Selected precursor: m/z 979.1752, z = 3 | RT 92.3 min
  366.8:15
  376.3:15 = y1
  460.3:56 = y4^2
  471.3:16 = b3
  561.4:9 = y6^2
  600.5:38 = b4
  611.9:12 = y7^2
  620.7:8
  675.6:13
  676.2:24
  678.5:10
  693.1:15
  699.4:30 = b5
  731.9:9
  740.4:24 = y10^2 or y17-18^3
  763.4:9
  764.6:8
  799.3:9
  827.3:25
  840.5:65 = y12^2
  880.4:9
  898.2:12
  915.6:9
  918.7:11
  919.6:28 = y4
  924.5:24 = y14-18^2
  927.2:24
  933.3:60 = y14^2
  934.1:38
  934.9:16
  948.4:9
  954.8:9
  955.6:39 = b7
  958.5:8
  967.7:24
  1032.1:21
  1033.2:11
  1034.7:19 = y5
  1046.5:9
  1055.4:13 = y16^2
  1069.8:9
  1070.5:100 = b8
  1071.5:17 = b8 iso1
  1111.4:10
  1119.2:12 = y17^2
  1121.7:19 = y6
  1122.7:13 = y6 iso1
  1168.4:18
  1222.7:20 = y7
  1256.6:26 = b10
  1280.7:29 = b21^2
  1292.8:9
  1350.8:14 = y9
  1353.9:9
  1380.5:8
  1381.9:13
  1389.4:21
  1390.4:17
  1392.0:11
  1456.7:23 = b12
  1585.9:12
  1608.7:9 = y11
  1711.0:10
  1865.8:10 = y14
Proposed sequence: [+229.1629]-GLAEVQQDGEAEEGATSDGEK[+229.1629]K[+229.1629] (confidence 99%)
Molecular formula: C114[13C]12H206N29[15N]3O47; Monoisotopic mass: 2934.5027 Da; Precursor error: +0.4 ppm; Cleavages seen: 15 of 21; Protein's organism: Homo sapiens; Residues the ladder does not order: G1-A3, G9-E10, G14-A15, G19-K21

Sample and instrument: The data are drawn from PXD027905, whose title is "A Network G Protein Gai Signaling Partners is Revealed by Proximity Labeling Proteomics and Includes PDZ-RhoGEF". Sample origin: Homo sapiens. Protein cleavage by trypsin. These are CID spectra acquired on Orbitrap Fusion. The fragment scans are low resolution (about ±0.5 m/z).